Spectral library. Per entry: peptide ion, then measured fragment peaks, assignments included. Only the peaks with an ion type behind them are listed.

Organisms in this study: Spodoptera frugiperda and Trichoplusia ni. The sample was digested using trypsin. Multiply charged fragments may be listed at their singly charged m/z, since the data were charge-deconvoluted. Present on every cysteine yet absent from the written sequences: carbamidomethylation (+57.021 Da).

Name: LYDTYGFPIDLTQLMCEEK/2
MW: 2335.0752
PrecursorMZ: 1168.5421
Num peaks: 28
120.081 2 imm. F
136.076 9 imm. Y
183.150 4 PI-CO internal
211.145 3 PI internal
217.082 3 DT internal
237.122 3 TY-CO internal
249.160 7 a2
265.118 2 TY internal
277.155 7 b2
322.138 2 TYG internal
326.170 7 PID internal
343.198 3 LTQ internal
392.182 9 b3
439.253 2 PIDL internal
493.225 2 b4
565.232 15 y4
668.359 3 PIDLTQ internal
696.273 13 y5
809.346 3 y6
920.383 3 y7-NH3
937.417 4 y7
1038.459 10 y8
1151.543 9 y9
1266.584 10 y10
1476.712 100 y12
1623.772 3 y13
1680.800 25 y14
1843.870 3 y15
Posterior probability: 0.99

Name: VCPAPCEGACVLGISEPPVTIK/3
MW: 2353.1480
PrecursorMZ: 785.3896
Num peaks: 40
130.086 2 y1-NH3
133.043 5 imm. C(cam)
147.113 4 y1
232.112 7 a2
258.091 2 CP internal
258.146 2 GIS internal
260.107 30 b2
260.197 2 y2
294.183 7 PPV internal
327.713 3 y6++
329.130 3 CPA internal
361.245 9 y3
387.135 5 PCE internal
395.230 6 PPVT internal
428.197 12 b4
444.156 2 PCEG internal
508.315 5 PPVTI internal
515.192 7 PCEGA internal
555.223 3 PAPCE internal
557.366 7 y5
612.246 2 PAPCEG internal
636.408 6 y6-H2O
654.419 100 y6
675.224 6 PCEGAC internal
685.287 4 b6
765.453 5 y7-H2O
783.465 12 y7
814.323 7 b7
870.496 50 y8
871.347 9 b8
942.383 36 b9
983.576 7 y9
1040.600 56 y10
1102.410 22 b10
1153.687 21 y11
1201.479 19 b11
1252.755 2 y12
1371.585 11 b13
1412.771 3 y13
1926.969 5 y18
Posterior probability: 0.99

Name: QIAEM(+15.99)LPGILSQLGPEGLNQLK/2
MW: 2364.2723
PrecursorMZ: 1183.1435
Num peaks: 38
201.087 4 AE internal
214.155 7 a2
242.149 2 b2
260.198 1 y2
268.166 2 LPG internal
277.085 6 EM(+15.99) internal
284.125 2 GPE internal
313.184 3 b3
330.112 1 AEM(+15.99)-H2O internal
348.123 18 AEM(+15.99) internal
381.250 2 LPGI internal
424.218 2 b4-H2O
425.205 7 b4-NH3
442.230 2 b4
461.206 4 IAEM(+15.99) internal
502.298 6 y4
525.269 2 b5-CH4SO
571.256 6 b5-H2O
572.237 13 b5-NH3
589.266 10 b5
638.352 4 b6-CH4SO
672.403 8 y6
674.358 2 a6
684.344 1 b6-H2O
685.333 2 b6-NH3
702.353 7 b6
898.500 16 y8
938.490 4 y9-NH3
955.523 37 y9
1068.611 16 y10
1179.644 2 y11-NH3
1196.657 2 y11
1283.686 20 y12
1396.769 21 y13
1566.885 5 y15
1645.907 10 y16-H2O
1663.937 100 y16
1777.033 2 y17
Posterior probability: 0.99